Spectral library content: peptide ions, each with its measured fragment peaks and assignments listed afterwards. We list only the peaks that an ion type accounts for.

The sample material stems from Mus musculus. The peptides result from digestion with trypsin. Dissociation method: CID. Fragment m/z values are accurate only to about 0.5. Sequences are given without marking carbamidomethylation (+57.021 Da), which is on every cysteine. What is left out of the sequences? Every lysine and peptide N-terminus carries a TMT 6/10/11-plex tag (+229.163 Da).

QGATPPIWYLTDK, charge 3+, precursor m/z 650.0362
376.25; 21 "y1" / 473.20; 4 "y2-H2O" / 491.18; 34 "y2" / 492.20; 7 "y2 M+1" / 540.80; 28 "b8^2"
587.39; 15 "b4" / 592.34; 75 "y3" / 622.39; 80 "b9^2" / 632.92; 4 "y8^2" / 643.95; 83 "parent-H2O^3"
678.91; 100 "b10^2" / 687.31; 4 "y4-H2O" / 705.34; 17 "y4" / 729.34; 78 "b11^2" / 763.34; 79 "b6-H2O"
894.37; 12 "b7" / 895.41; 5 "b7 M+1"
Certainty: 99%

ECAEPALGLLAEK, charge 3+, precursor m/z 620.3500
376.25; 31 "y1" / 377.20; 7 "y1 M+1" / 505.20; 36 "y2" / 506.18; 9 "y2 M+1" / 576.19; 28 "y3"
577.18; 9 "y3 M+1" / 585.87; 48 "b9^2" / 642.49; 88 "b10^2" / 678.04; 100 "b11^2" / 689.45; 7 "y4"
719.17; 3 "b4" / 742.53; 44 "b12^2"
Certainty: 99%

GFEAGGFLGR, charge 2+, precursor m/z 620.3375
287.25; 16 "b1" / 328.17; 12 "y3-NH3" / 434.28; 15 "b2" / 535.30; 15 "a3" / 563.25; 83 "b3"
606.32; 34 "y6" / 611.37; 89 "parent-H2O^2" / 634.30; 22 "b4" / 677.30; 100 "y7" / 678.29; 21 "y7 M+1"
691.29; 33 "b5" / 748.42; 39 "b6" / 749.40; 13 "b6 M+1" / 806.33; 24 "y8" / 895.37; 78 "b7"
896.39; 9 "b7 M+1" / 953.42; 17 "y9" / 1008.34; 38 "b8"
Certainty: 99%